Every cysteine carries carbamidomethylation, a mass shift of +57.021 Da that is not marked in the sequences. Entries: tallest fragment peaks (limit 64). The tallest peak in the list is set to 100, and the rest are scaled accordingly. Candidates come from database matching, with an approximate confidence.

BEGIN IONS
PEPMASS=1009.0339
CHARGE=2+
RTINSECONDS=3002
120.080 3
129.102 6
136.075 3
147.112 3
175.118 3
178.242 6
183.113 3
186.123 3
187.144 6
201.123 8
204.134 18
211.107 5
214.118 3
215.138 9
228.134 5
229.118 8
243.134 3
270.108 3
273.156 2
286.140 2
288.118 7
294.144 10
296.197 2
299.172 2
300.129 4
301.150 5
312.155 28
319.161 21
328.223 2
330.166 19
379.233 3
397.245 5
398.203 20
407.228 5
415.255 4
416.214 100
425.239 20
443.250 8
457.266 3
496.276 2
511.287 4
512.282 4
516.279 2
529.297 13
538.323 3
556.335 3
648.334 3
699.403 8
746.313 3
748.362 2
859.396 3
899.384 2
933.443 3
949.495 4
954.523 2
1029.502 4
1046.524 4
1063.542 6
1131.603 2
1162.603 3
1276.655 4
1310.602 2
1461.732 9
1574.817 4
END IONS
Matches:
  EVTLLGQNVNSYGLLPN[Deamidated]GK [high]
Formula: C89H145N23O30; Share of listed intensity explained: 79%; Cleavages seen: 14 of 18; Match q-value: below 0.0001; From protein: tRNA-2-methylthio-N(6)-dimethylallyladenosine synthase (miaB, A0A2D3LI31); Residues: 214-232; Protein's organism: Prevotella intermedia; Neutral mass: 2016.053 Da; Residues whose order the peaks leave open: E1-V2, G6-Q7, S11-Y12, G13-L14
Matched peaks:
  129.102 y1-18
  136.075 immonium Y
  147.112 y1
  186.123 y2-18
  187.144 TL-28 internal
  201.123 a2
  204.134 y2
  211.107 b2-18
  214.118 NV internal
  215.138 TL internal
  229.118 b2
  270.108 PN[Deamidated]G internal
  299.172 LGQ internal
  300.129 GQN internal
  301.150 y3-18
  312.155 b3-18
  319.161 y3
  328.223 TLL internal
  330.166 b3
  398.203 y4-18
  415.255 a4
  416.214 y4
  425.239 b4-18
  443.250 b4
  529.297 y5
  538.323 b5-18
  556.335 b5
  699.403 y7
  949.495 y9
  954.523 b9
  1046.524 y10-17
  1063.542 y10
  1162.603 y11
  1276.655 y12
  1461.732 y14
  1574.817 y15

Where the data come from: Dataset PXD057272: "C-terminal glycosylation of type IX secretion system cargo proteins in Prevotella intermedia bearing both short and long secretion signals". Sample source (organism): Prevotella intermedia ATCC 25611 = DSM 20706. Experimental condition: strain: ATCC 25611; medium: brain-heart infusion and tryptic soy broth with hemin, vitamin K and cysteine; time: 24 h growth. Digestion of the proteins employed trypsin. For these measurements the instrument was Orbitrap Fusion Lumos.